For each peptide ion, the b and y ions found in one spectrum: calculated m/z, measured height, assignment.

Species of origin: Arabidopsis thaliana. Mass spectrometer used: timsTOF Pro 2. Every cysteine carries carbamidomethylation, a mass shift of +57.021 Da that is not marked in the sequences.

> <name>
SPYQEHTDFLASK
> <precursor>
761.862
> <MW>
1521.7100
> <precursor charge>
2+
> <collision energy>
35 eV
> 305.182 58 <y_3>
> 565.334 100 <y_5>
> 680.361 53 <y_6>
> 781.409 27 <y_7>
> 918.468 38 <y_8>
> 1175.569 58 <y_10>
> 1218.543 28 <b_10>
> 1338.632 29 <y_11>
END

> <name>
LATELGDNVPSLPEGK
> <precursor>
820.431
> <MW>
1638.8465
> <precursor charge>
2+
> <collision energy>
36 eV
> 415.219 93 <b_4>
> 430.230 100 <y_4>
> 528.303 42 <b_5>
> 543.314 67 <y_5>
> 630.346 19 <y_6>
> 700.351 69 <b_7>
> 727.398 76 <y_7>
> 826.467 83 <y_8>
> 913.463 65 <b_9>
> 1010.515 30 <b_10>
> 1055.537 48 <y_10>
> 1097.547 58 <b_11>
> 1112.558 72 <y_11>
> 1210.631 25 <b_12>
> 1354.685 60 <y_13>
> 1436.727 54 <b_14>
END

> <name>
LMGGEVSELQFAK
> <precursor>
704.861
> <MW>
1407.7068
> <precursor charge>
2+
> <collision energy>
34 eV
> 488.217 41 <b_5>
> 493.277 40 <y_4>
> 606.361 85 <y_5>
> 803.360 23 <b_8>
> 822.436 61 <y_7>
> 916.444 32 <b_9>
> 921.504 55 <y_8>
> 1050.547 100 <y_9>
> 1164.589 20 <y_11>
> 1295.630 68 <y_12>
END

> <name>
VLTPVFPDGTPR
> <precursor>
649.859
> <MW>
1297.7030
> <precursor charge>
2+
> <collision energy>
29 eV
> 314.207 100 <b_3>
> 411.260 35 <b_4>
> 430.241 55 <y_4>
> 545.268 66 <y_5>
> 642.321 60 <y_6>
> 657.397 27 <b_6>
> 789.389 49 <y_7>
> 985.510 56 <y_9>
> 1086.558 35 <y_10>
END

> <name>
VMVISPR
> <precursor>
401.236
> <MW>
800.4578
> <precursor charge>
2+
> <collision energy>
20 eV
> 231.116 38 <b_2>
> 272.172 74 <y_2>
> 330.185 70 <b_3>
> 359.204 64 <y_3>
> 472.288 73 <y_4>
> 571.356 100 <y_5>
> 702.397 32 <y_6>
END

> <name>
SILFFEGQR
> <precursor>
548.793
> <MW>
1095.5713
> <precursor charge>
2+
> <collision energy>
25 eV
> 489.242 53 <y_4>
> 608.344 54 <b_5>
> 636.310 100 <y_5>
> 783.378 44 <y_6>
> 896.462 99 <y_7>
END

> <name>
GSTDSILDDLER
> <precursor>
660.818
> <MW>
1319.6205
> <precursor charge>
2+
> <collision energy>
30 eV
> 417.246 16 <y_3>
> 448.167 31 <b_5>
> 532.273 34 <y_4>
> 561.251 24 <b_6>
> 647.299 79 <y_5>
> 760.384 100 <y_6>
> 789.362 27 <b_8>
> 873.468 23 <y_7>
> 960.500 24 <y_8>
> 1075.527 54 <y_9>
> 1176.574 10 <y_10>
END

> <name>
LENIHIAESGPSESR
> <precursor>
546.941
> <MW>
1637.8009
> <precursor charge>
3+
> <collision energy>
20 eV
> 262.151 34 <y_2>
> 288.143 92 <y_5++>
> 360.170 100 <y_7++>
> 460.745 57 <b_8++>
> 575.278 31 <y_5>
> 585.281 83 <y_11++>
> 607.320 73 <b_5>
> 632.300 30 <y_6>
> 698.844 90 <y_13++>
> 719.332 40 <y_7>
> 720.404 38 <b_6>
> 763.366 90 <y_14++>
> 791.441 26 <b_7>
> 848.374 12 <y_8>
> 919.412 54 <y_9>
> 920.484 59 <b_8>
> 1064.537 27 <b_10>
END

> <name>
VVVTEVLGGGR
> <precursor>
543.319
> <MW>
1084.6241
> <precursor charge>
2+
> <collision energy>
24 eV
> 346.183 10 <y_4>
> 459.267 30 <y_5>
> 528.303 29 <b_5>
> 558.336 37 <y_6>
> 627.371 23 <b_6>
> 687.378 100 <y_7>
> 740.455 24 <b_7>
> 788.426 29 <y_8>
> 887.495 57 <y_9>
> 986.563 5 <y_10>
END

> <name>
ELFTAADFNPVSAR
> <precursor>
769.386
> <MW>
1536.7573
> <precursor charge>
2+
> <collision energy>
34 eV
> 243.134 100 <b_2>
> 333.188 74 <y_3>
> 390.202 67 <b_3>
> 491.250 85 <b_4>
> 529.309 60 <y_5>
> 562.287 33 <b_5>
> 633.324 53 <b_6>
> 643.352 35 <y_6>
> 748.351 49 <b_7>
> 790.421 63 <y_7>
> 905.448 46 <y_8>
> 976.485 42 <y_9>
> 1047.522 64 <y_10>
> 1148.569 50 <y_11>
> 1295.638 11 <y_12>
END